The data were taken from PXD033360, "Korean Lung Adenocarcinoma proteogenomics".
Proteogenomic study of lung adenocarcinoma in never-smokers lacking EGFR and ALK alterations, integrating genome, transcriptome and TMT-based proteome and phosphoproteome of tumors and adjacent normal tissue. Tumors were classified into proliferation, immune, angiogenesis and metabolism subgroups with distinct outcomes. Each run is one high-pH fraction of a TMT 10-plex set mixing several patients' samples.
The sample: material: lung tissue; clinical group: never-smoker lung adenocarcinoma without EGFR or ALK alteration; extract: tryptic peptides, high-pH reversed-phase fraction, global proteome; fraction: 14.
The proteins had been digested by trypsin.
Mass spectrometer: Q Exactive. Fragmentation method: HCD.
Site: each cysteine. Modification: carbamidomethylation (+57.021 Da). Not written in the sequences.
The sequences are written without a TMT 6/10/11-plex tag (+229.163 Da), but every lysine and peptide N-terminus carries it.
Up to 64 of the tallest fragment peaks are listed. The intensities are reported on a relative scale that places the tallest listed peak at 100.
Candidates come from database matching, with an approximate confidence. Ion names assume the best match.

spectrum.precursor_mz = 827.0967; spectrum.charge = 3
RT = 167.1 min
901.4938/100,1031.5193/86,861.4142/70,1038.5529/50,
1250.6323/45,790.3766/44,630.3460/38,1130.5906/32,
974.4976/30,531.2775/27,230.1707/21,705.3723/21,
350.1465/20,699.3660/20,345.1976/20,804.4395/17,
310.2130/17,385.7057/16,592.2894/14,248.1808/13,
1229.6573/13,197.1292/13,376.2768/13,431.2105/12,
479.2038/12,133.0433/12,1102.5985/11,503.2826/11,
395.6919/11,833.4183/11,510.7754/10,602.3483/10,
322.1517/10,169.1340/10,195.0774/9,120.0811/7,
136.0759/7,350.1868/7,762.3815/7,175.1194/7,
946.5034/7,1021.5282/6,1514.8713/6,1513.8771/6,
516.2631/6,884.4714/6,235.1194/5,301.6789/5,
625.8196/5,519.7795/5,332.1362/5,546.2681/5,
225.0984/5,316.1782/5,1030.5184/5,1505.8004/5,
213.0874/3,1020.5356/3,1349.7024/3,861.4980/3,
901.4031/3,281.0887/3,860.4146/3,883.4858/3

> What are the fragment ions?
y1+ +R at 175.12, y4+ +SGC at 479.20, y5+ +L at 592.29, y6+ +L at 705.37, y7+ +V at 804.44, y8+ +P at 901.49, y9+ +H at 1038.55, y9++ at 519.78, y11+ +PD at 1250.63, y11++ at 625.82, y12+ +V at 1349.70, y14+ +GV at 1505.80, b1+ +D at 345.20, b2+ +W at 531.28, b3+ +V at 630.35, b4+ +C at 790.38, b5+ +A at 861.41, b6+ +L at 974.50, b7+ +G at 1031.52, b8+ +V at 1130.59, b9+ +V at 1229.66, y8-H2O+ at 883.49, y8-NH3+ at 884.47, y9-H2O+ at 1020.54, y9-NH3+ at 1021.53, y9-H2O++ at 510.78, a2+ at 503.28, a3+ at 602.35, a4+ at 762.38, a5+ at 833.42, a6+ at 946.50, a8+ at 1102.60, internal-VP-CO at 169.13, internal-VP at 197.13, internal-PD at 213.09, internal-HP at 235.12, internal-PVL at 310.21, internal-PDH at 350.15, internal-PDHPV at 546.27, Imm-C(cam) at 133.04, intact tag at 230.17

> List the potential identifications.
DWVCALGVVPDHPVLLSGCR
Probability: 99%
Not ruled out: none in contention

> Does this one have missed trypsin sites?
No missed cleavages.

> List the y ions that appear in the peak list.
y1, y4, y5, y6, y7, y8, y9, y11, y12 and y14.

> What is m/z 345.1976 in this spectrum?
The identity of the m/z 345.1976 peak is b1+: the first residue (D), charge 1+.

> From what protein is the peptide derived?
Kinesin-like protein KIF21A (KIF21A, Q7Z4S6), residues 1585 to 1604.